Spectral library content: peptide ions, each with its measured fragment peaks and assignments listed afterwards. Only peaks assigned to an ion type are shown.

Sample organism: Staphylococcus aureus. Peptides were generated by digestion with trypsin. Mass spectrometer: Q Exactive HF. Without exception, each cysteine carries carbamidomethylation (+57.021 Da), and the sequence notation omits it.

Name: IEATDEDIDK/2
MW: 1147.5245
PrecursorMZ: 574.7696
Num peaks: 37
84.045 5 immonium E-H2O
84.081 14 immonium K-NH3
86.097 100 immonium L/I
102.055 9 immonium E
129.103 18 y1-H2O
130.087 9 y1-NH3
147.113 20 y1
155.082 3 int AT-H2O
173.092 5 int AT
201.124 6 int DI-CO
215.139 50 a2
217.082 8 int TD
229.118 4 int DI
243.134 28 b2
244.129 3 y2-H2O
245.077 9 int DE
262.140 21 y2
270.109 3 int ATD-H2O
284.124 2 int EAT-H2O
288.119 3 int ATD
302.135 4 int EAT
314.171 2 b3
342.094 2 int DED-H2O
346.125 3 int TDE
360.104 13 int DED
375.224 12 y3
417.162 3 int EATD
461.152 10 int TDED
490.251 10 y4
601.285 3 y5-H2O
619.294 7 y5
734.321 6 y6
835.369 6 y7
888.393 2 y8-H2O
906.406 11 y8
1017.437 2 y9-H2O
1035.447 5 y9
Chance of being right: 99%

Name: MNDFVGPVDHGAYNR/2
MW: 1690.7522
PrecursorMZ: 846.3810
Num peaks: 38
120.081 17 immonium F
155.082 5 int GP
158.092 4 y1-NH3
175.119 20 y1
229.064 6 b2-NH3
230.077 17 int ND
235.108 8 int AY
246.091 24 b2
263.103 9 int DF
289.162 5 y2
344.091 10 b3-NH3
361.117 89 b3
362.171 4 int DFV
369.177 4 int GPVD
377.145 21 int NDF
416.689 5 y7 2+
452.225 6 y3
480.191 23 a4
506.237 8 y4-NH3
508.186 11 b4
514.749 11 y9 2+
523.263 6 y4
534.255 4 y10-H2O 2+
543.261 19 y10 2+
563.257 4 y5-NH3
580.284 28 y5
592.794 4 y11 2+
700.316 8 y6-NH3
717.343 100 y6
832.369 19 y7
931.437 5 y8
1011.468 4 y9-NH3
1028.490 31 y9
1067.503 6 y10-H2O
1068.491 11 y10-NH3
1085.512 87 y10
1184.581 23 y11
1331.650 5 y12
Chance of being right: 99%

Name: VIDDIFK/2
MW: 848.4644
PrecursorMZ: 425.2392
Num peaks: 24
72.081 72 immonium V
84.081 9 immonium K-NH3
86.097 100 immonium L/I
101.108 2 immonium K
120.081 11 immonium F
129.102 17 y1-H2O
130.086 7 y1-NH3
147.113 17 y1
185.165 46 a2
201.123 4 int ID-CO
213.160 4 b2
229.118 4 int ID
231.061 6 int DD
233.165 3 int IF-CO
261.159 2 int IF
276.171 5 y2-H2O
294.181 29 y2
344.145 26 int IDD
407.265 4 y3
457.230 1 int IDDI
491.215 1 int DDIF
522.293 4 y4
637.319 7 y5
750.403 2 y6
Chance of being right: 99%

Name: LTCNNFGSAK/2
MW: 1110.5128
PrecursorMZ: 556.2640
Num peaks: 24
84.081 37 immonium K-NH3
86.097 57 immonium L/I
101.108 5 immonium K
120.081 53 immonium F
129.103 84 y1-H2O
130.087 40 y1-NH3
133.043 18 immonium C(cam)
147.113 100 y1
187.144 25 a2
215.139 8 b2
218.150 6 y2
305.182 8 y3
344.193 4 y4-H2O
362.204 16 y4
389.124 6 int CNN
449.198 3 y8 2+
509.273 12 y5
606.286 3 y6-NH3
623.315 9 y6
720.335 4 y7-NH3
737.359 14 y7
880.368 4 y8-NH3
897.387 12 y8
998.440 4 y9
Chance of being right: 99%